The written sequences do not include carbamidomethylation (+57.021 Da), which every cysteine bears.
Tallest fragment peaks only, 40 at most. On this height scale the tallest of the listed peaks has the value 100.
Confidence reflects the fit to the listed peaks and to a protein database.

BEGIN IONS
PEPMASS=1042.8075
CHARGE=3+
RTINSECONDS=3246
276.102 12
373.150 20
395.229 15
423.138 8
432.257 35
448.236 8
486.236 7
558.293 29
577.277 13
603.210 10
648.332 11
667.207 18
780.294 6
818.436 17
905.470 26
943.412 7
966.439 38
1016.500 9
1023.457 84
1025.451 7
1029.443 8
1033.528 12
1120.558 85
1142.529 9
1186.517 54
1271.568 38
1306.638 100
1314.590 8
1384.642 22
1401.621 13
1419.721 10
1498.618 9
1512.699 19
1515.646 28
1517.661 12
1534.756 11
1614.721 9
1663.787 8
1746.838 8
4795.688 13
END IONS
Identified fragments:
- 448.236: y3
- 577.277: y4
- 966.439: y7
- 1023.457: y8
- 1186.517: y9
- 1314.590: y10
- 1401.621: y11
- 1515.646: y12
- 1614.721: y13
- 1029.443: b9
- 1142.529: b10
- 1271.568: b11
- 1384.642: b12
- 1512.699: b13
- 1498.618: y12-NH3
Candidate peptides:
1. AQQEAHYNSLELQVNSQYGPYEELCR (highly likely)
Formula: C134H200N38O47S; Cleavages seen: 13 of 25; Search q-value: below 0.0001; Protein: V-type proton ATPase subunit G (G4VCG8); Residues: 52-77; Protein's organism: Schistosoma mansoni; Measured neutral mass: 3125.401 Da; Order not fixed by the main ion series: A1-S9, P20-E22, L24-R26

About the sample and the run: Sample organism: Schistosoma mansoni. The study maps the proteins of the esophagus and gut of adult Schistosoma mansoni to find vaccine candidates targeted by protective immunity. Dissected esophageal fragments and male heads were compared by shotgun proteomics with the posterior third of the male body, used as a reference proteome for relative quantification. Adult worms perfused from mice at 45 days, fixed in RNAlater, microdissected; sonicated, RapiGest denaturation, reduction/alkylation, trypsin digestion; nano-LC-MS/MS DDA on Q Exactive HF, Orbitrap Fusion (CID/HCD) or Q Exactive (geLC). Experimental condition: material: esophageal fragment; time: adult, 45 days after mouse infection. enzyme=trypsin.